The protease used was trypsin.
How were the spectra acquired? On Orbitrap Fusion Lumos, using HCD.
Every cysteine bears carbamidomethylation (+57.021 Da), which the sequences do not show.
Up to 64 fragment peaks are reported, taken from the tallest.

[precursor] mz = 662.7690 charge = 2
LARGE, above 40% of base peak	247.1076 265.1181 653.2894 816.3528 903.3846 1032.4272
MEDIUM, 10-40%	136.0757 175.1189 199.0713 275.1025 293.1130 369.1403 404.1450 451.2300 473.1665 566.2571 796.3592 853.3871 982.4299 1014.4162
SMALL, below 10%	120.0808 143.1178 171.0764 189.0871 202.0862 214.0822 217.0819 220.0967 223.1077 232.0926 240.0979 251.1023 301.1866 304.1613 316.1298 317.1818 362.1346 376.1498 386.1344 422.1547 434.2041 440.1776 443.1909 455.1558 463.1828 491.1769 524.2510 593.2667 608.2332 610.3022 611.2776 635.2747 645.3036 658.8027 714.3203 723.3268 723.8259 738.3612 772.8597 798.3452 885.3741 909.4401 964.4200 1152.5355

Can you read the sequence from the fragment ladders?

Precursor m/z = 662.7690, charge = 2+, neutral mass = 1323.523 Da.

y ladder from the C-terminus, baseline water + proton = 19.018:
y1 175.1189: +156.1011 = R
y2 304.1613: +129.0424 = E
y3 451.2300: +147.0687 = F
y4 566.2571: +115.0271 = D
y5 653.2894: +87.0323 = S
y6 816.3528: +163.0634 = Y
y7 903.3846: +87.0318 = S
y8 1032.4272: +129.0426 = E
Remainder from the last y ion to MH+: 292.10 = a gap (could be E + Y, in either order)

b ladder as read from the N-terminus, with a proton (1.007) as the base:
b2 293.1130: +292.1057 = a gap (could be E + Y, in either order)
b3 422.1547: +129.0417 = E

Result: (292.1057 Da)ESYSDFER, incomplete where a mass is shown.

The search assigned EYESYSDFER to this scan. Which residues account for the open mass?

EY accounts for the 292.1057 gap (calc. 292.106).
Whole peptide: calculated 1323.526 Da, measured 1323.523.

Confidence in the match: 99%
Peak assignments: immonium F = 120.0808, immonium Y = 136.0757, y1 = 175.1189, int(ES-CO) = 189.0871, int(ES-H2O) = 199.0713, int(ES) = 217.0819, int(SY-CO) = 223.1077, int(SY) = 251.1023, a2 = 265.1181, b2-H2O = 275.1025, b2 = 293.1130, y2 = 304.1613, b3-H2O = 404.1450, b3 = 422.1547, y3-NH3 = 434.2041, y7-H2O++ = 443.1909, y3 = 451.2300, b4-H2O = 491.1769, y4 = 566.2571, y5-H2O = 635.2747, y5 = 653.2894, y6-H2O = 798.3452, y6 = 816.3528, y7-H2O = 885.3741, y7 = 903.3846, y8-H2O = 1014.4162, y8 = 1032.4272